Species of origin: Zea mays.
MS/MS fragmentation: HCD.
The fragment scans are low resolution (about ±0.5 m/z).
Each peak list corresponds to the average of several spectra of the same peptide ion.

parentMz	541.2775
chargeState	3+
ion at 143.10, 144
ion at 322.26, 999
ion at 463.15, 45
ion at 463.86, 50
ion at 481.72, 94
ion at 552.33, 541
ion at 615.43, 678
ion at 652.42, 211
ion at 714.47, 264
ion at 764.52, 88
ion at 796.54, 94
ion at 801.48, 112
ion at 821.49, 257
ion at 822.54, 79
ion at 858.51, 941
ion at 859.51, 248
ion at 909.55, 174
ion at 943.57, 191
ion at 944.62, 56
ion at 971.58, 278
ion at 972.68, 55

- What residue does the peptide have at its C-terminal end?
  It is arginine (R).

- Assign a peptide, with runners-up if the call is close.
  LRTDEVSGIVDDFR (secure)

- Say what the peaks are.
  322.26 is y2, 552.33 is y4, 615.43 is b5, 714.47 is b6, 764.52 is y6, 801.48 is b7, 821.49 is y7, 822.54 is y7+i, 858.51 is b8, 859.51 is b8+i, 943.57 is a9, 971.58 is b9, 972.68 is b9+i